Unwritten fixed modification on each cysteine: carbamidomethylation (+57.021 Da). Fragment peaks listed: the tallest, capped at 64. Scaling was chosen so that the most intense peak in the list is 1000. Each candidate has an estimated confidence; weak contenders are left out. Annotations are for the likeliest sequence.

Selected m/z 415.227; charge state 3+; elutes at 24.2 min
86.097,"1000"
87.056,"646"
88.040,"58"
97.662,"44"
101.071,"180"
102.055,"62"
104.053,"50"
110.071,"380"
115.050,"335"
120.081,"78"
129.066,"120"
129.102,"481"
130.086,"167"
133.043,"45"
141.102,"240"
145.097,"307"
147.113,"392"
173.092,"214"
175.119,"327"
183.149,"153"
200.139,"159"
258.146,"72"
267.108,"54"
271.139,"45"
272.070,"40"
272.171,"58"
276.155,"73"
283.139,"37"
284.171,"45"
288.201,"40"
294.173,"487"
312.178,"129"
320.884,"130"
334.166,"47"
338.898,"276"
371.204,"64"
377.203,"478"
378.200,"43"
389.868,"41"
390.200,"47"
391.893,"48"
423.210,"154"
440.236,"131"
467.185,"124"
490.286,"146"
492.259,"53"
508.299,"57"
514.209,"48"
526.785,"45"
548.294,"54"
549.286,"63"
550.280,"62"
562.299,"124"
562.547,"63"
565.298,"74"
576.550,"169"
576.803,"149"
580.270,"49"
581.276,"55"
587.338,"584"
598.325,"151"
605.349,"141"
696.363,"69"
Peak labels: 147.113 y1, 276.155 y2, 377.203 y3, 490.286 y4, 587.338 y5, 294.173 y5(2+), 173.092 b2, 549.286 b9(2+), 129.102 y1-H2O, 130.086 y1-NH3, 258.146 y2-H2O, 145.097 a2, 86.097 imm(L/I), 87.056 imm(N), 101.071 imm(Q), 102.055 imm(E)
Proposed peptides:
- TAK[GG]QNPLTEK | 0.99
Modified residues: a diglycine remnant of ubiquitin on K3
Theoretical neutral mass: 1242.6568 Da
From protein: G-protein coupled receptor 183 (Gpr183, Q3U6B2)
Protein's organism: Mus musculus
Stretches of unproven order: T1-A2, K3-N5

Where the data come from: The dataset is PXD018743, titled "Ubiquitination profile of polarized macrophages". The sample originates from Mus musculus. Urea lysis, DTT reduction, iodoacetamide alkylation, trypsin digestion, C18 desalting, K-ε-GG antibody enrichment (PTMScan); nanoLC on 30 cm C18 column, Q Exactive Plus data-dependent top 10, positive mode. Recorded for this sample: material: macrophages; treatment: vehicle (PBS); extract: K-ε-GG ubiquitin remnant peptide enrichment. Digestion of the proteins employed trypsin. Fragmentation technique: HCD.